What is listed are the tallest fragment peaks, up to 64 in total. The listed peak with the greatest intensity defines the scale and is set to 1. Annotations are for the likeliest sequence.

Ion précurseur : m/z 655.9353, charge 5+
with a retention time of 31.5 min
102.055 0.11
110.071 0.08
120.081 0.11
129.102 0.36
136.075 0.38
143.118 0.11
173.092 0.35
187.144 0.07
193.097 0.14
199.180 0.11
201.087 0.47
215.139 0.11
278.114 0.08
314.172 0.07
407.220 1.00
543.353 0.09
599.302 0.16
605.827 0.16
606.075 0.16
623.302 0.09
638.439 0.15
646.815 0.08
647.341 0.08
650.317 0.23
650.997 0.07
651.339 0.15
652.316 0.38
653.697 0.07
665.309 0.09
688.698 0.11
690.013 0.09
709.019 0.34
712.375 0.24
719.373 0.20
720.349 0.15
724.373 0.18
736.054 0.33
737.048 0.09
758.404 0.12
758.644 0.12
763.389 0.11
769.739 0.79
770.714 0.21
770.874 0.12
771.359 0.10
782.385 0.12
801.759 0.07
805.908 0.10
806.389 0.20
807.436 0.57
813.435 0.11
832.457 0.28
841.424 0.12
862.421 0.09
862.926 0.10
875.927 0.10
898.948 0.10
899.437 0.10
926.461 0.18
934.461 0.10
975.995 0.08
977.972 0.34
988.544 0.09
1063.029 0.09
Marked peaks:
813.435 y8
407.220 y8++
599.302 y12++
724.373 y14++ +HL
805.908 y15++ +Y
841.424 y16++ +A
934.461 y18++ +AD
623.302 y18+++
977.972 y19++ +S
652.316 y19+++
690.013 y20+++ +I
1063.029 y21++ +G
709.019 y21+++
782.385 y23+++ +GY
719.373 b7
832.457 b8 +L
988.544 b10 +VG
120.081 b3-H2O++
278.114 int(GYG)
102.055 imm. E
110.071 imm. H
136.075 imm. Y
Candidates:
  GAKIYGELVGYGISADAYHLTAPDPEGRGAAR [strong, 90%]
Modifications: none
Chemical formula: C145H223N41O46
Calculated monoisotopic mass: 3274.6371 Da
Intensity explained: 39%
Cleavages seen: 13 of 31
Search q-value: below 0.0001
From protein: 3-oxoacyl-[acyl-carrier-protein] synthase 2 (Amuc_1327, B2UKM8)
Residues: 252-283
Species: Akkermansia muciniphila
Measured neutral mass: 3274.640 Da

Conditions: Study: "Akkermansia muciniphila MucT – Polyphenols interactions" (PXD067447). The material is from Akkermansia muciniphila ATCC BAA-835. Experimental condition: strain: MucT (ATCC BAA-835); material: cells; medium: basal medium; treatment: vehicle control; time: 21 h. The protease here was trypsin. Note that the data were acquired on Orbitrap Exploris 480 with HCD fragmentation.